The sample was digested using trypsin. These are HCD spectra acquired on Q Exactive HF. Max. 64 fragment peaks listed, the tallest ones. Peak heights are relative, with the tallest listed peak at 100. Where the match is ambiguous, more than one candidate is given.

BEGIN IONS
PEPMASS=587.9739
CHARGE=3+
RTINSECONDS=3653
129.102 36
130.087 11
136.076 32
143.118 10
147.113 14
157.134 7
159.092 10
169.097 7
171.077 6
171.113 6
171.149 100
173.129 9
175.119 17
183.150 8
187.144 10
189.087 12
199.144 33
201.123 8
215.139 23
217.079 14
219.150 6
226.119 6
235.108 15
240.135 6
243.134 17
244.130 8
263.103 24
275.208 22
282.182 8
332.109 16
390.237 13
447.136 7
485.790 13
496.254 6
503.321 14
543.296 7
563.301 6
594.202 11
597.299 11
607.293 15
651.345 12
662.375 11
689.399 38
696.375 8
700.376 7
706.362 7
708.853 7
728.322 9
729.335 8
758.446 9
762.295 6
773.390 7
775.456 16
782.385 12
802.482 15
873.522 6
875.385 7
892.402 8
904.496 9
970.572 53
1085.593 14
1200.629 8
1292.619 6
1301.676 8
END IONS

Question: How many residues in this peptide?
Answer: The peptide is 15 residues long.

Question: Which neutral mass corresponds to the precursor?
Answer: Computed: 1760.900 Da. Method: (m/z − 1.00728) × 3.

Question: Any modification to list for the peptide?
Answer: No, there is none to report.

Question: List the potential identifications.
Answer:
- VVFDTDDPAIWIDKK (prob. 99%)

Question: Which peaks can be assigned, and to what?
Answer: y1-H2O (129.102) | y1-NH3 (130.087) | y1 (147.113) | imm W (159.092) | int(PA) (169.097) | a2 (171.149) | b2 (199.144) | int(FD-CO) (235.108) | int(DK) (244.130) | int(FD) (263.103) | y2 (275.208) | int(PAI) (282.182) | int(DTD) (332.109) | y3 (390.237) | int(DTDD) (447.136) | y8^2 (485.790) | y4 (503.321) | int(WIDK) (543.296) | y11^2 (651.345) | y5 (689.399) | int(PAIWID) (696.375) | y12^2 (708.853) | y13-H2O^2 (773.390) | y13^2 (782.385) | y6 (802.482) | y7 (873.522) | y8 (970.572) | y9 (1085.593) | y10 (1200.629) | y11 (1301.676)

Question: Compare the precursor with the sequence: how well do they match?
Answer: A theoretical m/z of 587.9734 puts the error at +0.8 ppm.

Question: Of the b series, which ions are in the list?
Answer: b2.

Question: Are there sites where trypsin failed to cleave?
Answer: 1, located after K14.

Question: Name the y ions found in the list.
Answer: y1, y2, y3, y4, y5, y6, y7, y8, y9, y10, y11, y12 and y13.